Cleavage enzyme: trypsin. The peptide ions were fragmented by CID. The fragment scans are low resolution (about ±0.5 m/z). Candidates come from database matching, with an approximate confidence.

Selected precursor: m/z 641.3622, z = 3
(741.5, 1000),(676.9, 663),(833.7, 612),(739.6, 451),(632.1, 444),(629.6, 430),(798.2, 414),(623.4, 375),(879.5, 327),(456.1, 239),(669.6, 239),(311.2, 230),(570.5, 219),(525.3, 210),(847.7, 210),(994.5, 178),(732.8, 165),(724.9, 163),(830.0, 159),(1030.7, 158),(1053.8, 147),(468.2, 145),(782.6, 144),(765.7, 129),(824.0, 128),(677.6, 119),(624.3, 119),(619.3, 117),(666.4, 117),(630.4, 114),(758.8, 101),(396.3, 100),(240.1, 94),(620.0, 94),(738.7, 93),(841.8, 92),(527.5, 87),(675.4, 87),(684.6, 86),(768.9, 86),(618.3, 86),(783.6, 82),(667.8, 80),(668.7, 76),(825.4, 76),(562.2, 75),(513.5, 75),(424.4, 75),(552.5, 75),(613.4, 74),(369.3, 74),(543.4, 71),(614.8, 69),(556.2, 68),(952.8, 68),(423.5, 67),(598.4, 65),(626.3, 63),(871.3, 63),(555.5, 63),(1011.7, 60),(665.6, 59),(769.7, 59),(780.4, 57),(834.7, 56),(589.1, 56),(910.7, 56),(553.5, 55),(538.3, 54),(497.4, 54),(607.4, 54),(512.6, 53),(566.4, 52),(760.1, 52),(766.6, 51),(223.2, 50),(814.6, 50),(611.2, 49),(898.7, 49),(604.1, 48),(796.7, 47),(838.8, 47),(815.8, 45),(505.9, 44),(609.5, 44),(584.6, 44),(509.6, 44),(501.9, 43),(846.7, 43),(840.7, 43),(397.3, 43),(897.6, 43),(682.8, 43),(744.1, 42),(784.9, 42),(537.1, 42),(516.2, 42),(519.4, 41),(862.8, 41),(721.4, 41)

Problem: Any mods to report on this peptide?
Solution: Modifications to report: none.

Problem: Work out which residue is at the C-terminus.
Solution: Lysine (K)

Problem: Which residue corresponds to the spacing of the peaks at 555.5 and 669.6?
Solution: The gap amounts to 114.1; the matching residue is asparagine (N) at residue mass 114.0.

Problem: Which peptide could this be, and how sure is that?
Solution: QQALENVNDKLNVPLVK - confident, 99%

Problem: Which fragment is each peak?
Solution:
| m/z | ion |
|---|---|
| 555.5 | y5 |
| 669.6 | y6 +N |
| 910.7 | y8 +KL |
| 456.1 | y8²⁺ |
| 513.5 | y9²⁺ +D |
| 620.0 | y11²⁺ +VN |
| 676.9 | y12²⁺ +N |
| 741.5 | y13²⁺ +E |
| 798.2 | y14²⁺ +L |
| 833.7 | y15²⁺ +A |
| 684.6 | b12²⁺ |
| 240.1 | b2-NH3 |
| 311.2 | b3-NH3 |
| 666.4 | b6-H2O |
| 994.5 | b9-H2O |
| 675.4 | b12-H2O²⁺ |
| 724.9 | b13-H2O²⁺ |
| 830.0 | b15-H2O²⁺ |
| 570.5 | y10²⁺ or b5 |
| 765.7 | y7-NH3 or b7-H2O |
| 782.6 | y7 or b14²⁺ |
| 879.5 | b16-H2O²⁺ or b8-H2O |

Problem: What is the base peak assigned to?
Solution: m/z 741.5 corresponds to y13²⁺, i.e. the last 13 residues (ENVNDKLNVPLVK), charge 2+.